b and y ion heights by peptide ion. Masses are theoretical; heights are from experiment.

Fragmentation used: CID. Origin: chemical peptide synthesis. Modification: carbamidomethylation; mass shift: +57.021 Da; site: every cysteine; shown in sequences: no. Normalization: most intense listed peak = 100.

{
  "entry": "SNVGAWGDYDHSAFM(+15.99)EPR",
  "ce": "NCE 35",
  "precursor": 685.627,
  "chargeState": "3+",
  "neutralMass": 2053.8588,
  "moz": [202.082, 272.172, 301.151, 358.172, 429.209, 495.727, 553.240, 615.289, 634.772, 672.310, 695.318, 720.796, 813.836, 827.833, 849.354, 877.865, 892.354, 927.399, 990.446],
  "i": [3, 2, 5, 1, 4, 1, 1, 4, 4, 2, 2, 38, 54, 1, 16, 100, 2, 36, 3],
  "assignment": ["b2", "y2", "b3", "b4", "b5", "y8 2+", "y9 2+", "b6", "y10 2+", "b7", "y5", "y12 2+", "y13 2+", "b15 2+", "y14 2+", "y15 2+", "b16 2+", "y16 2+", "y8"]
}

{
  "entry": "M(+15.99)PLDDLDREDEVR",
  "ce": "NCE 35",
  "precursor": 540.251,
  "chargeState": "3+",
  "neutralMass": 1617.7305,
  "moz": [175.119, 245.095, 274.187, 358.180, 402.204, 403.230, 459.717, 473.206, 486.726, 516.259, 518.257, 573.773, 588.233, 608.761, 631.286, 647.299, 673.282, 687.828, 701.317, 736.355],
  "i": [3, 9, 49, 9, 26, 14, 17, 6, 3, 46, 6, 23, 34, 11, 86, 3, 46, 100, 3, 74],
  "assignment": ["y1", "b2", "y2", "b3", "y6 2+", "y3", "y7 2+", "b4", "b8 2+", "y8 2+", "y4", "y9 2+", "b5", "b10 2+", "y10 2+", "y5", "b11 2+", "y11 2+", "b6", "y12 2+"]
}

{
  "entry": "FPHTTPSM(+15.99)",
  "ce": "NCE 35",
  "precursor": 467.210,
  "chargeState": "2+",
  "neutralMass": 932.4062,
  "moz": [166.053, 245.128, 253.085, 345.150, 350.138, 382.187, 384.687, 393.676, 451.186, 483.235, 552.233, 584.283, 681.336, 689.292, 768.367, 786.345],
  "i": [28, 8, 11, 4, 100, 10, 3, 3, 12, 7, 4, 64, 4, 8, 52, 3],
  "assignment": ["y1", "b2", "y2", "y6 2+", "y3", "b3", "b7 2+", "y7 2+", "y4", "b4", "y5", "b5", "b6", "y6", "b7", "y7"]
}

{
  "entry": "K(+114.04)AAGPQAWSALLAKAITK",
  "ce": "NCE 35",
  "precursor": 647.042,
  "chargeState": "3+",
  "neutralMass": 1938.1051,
  "moz": [248.160, 270.150, 314.182, 334.180, 361.245, 369.698, 372.753, 385.219, 429.295, 432.282, 442.241, 462.738, 464.813, 506.254, 508.329, 539.294, 541.773, 560.377, 598.315, 601.369, 631.414, 636.887, 654.857, 667.352, 690.375, 738.389, 744.498, 749.443, 754.423, 777.954, 789.941, 813.472, 846.483, 848.991, 857.582, 897.007, 924.469, 928.619, 1011.501, 1015.651, 1082.538, 1195.622, 1201.730, 1272.767, 1308.706, 1379.743],
  "i": [4, 3, 13, 1, 3, 3, 3, 16, 4, 13, 5, 3, 4, 4, 9, 2, 7, 10, 7, 8, 29, 5, 2, 6, 3, 18, 22, 15, 3, 65, 8, 100, 18, 24, 16, 8, 4, 10, 1, 13, 4, 3, 4, 2, 1, 3],
  "assignment": ["y2", "b5 2+", "b2", "b6 2+", "y3", "b7 2+", "y7 2+", "b3", "y8 2+", "y4", "b4", "b8 2+", "y9 2+", "b9 2+", "y10 2+", "b5", "b10 2+", "y5", "b11 2+", "y11 2+", "y6", "y12 2+", "b12 2+", "b6", "b13 2+", "b7", "y7", "y14 2+", "b14 2+", "y15 2+", "b15 2+", "y16 2+", "b16 2+", "y17 2+", "y8", "b17 2+", "b8", "y9", "b9", "y10", "b10", "b11", "y11", "y12", "b12", "b13"]
}

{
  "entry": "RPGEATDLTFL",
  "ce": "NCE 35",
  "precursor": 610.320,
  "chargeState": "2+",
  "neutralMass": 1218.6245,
  "moz": [254.161, 279.170, 380.218, 440.225, 471.238, 493.302, 511.262, 544.772, 727.337, 840.421, 941.469, 966.478, 1088.537],
  "i": [1, 19, 5, 2, 9, 2, 1, 100, 3, 16, 47, 2, 6],
  "assignment": ["b2", "y2", "y3", "b4", "b9 2+", "y4", "b5", "b10 2+", "b7", "b8", "b9", "y9", "b10"]
}

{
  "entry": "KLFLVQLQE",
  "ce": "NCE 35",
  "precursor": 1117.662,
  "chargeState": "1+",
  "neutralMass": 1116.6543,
  "moz": [389.203, 502.339, 517.262, 601.407, 616.330, 729.414, 842.550, 876.483, 970.608, 989.567],
  "i": [3, 7, 2, 43, 4, 34, 91, 6, 100, 4],
  "assignment": ["y3", "b4", "y4", "b5", "y5", "y6", "b7", "y7", "b8", "y8"]
}

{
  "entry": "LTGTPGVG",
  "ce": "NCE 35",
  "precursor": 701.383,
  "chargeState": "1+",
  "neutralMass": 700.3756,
  "moz": [329.182, 373.208, 430.230, 470.261, 487.251, 527.282, 588.299, 626.351],
  "i": [100, 3, 3, 1, 3, 4, 2, 43],
  "assignment": ["y4", "b4", "y5", "b5", "y6", "b6", "y7", "b7"]
}

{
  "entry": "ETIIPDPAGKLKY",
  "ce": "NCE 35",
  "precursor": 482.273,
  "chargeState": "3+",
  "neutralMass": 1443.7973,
  "moz": [388.737, 494.777, 551.355, 607.861, 608.377, 776.466],
  "i": [4, 100, 4, 2, 2, 2],
  "assignment": ["y7 2+", "y9 2+", "y4", "y11 2+", "y5", "y7"]
}

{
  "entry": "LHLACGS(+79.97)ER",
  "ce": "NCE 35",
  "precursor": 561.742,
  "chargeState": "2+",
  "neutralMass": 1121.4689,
  "moz": [175.119, 251.150, 304.162, 344.610, 364.234, 380.128, 435.271, 436.670, 471.160, 474.686, 505.200, 528.181, 595.302, 652.324, 688.212, 759.249, 819.322, 872.333, 948.365],
  "i": [4, 100, 24, 3, 71, 3, 21, 8, 6, 2, 25, 7, 9, 3, 11, 50, 3, 90, 2],
  "assignment": ["y1", "b2", "y2", "y5 2+", "b3", "y6 2+", "b4", "y7 2+", "y3", "b8 2+", "y8 2+", "y4", "b5", "b6", "y5", "y6", "b7", "y7", "b8"]
}

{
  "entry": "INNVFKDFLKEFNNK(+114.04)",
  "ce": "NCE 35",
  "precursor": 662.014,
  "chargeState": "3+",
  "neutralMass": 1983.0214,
  "moz": [228.134, 261.156, 342.177, 375.199, 441.246, 447.227, 489.242, 489.756, 503.769, 546.298, 577.304, 588.314, 610.345, 634.817, 636.310, 674.867, 698.865, 716.409, 748.401, 765.353, 772.399, 805.422, 821.933, 831.436, 862.444, 878.954, 893.448, 935.976, 978.504, 1006.532, 1091.588],
  "i": [15, 30, 12, 21, 15, 3, 15, 6, 3, 3, 21, 9, 15, 6, 15, 12, 6, 3, 30, 30, 42, 55, 24, 24, 100, 82, 18, 45, 9, 3, 18],
  "assignment": ["b2", "y1", "b3", "y2", "b4", "y6 2+", "y3", "b8 2+", "y7 2+", "b9 2+", "y8 2+", "b5", "b10 2+", "y9 2+", "y4", "b11 2+", "y10 2+", "b6", "b12 2+", "y5", "y11 2+", "b13 2+", "y12 2+", "b7", "b14 2+", "y13 2+", "y6", "y14 2+", "b8", "y7", "b9"]
}

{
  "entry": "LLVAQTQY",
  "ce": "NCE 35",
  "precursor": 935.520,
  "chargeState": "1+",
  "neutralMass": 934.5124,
  "moz": [310.140, 326.244, 397.281, 411.187, 525.340, 539.246, 610.283, 626.387, 709.352, 754.446, 822.436],
  "i": [5, 5, 5, 12, 36, 12, 32, 46, 27, 100, 2],
  "assignment": ["y2", "b3", "b4", "y3", "b5", "y4", "y5", "b6", "y6", "b7", "y7"]
}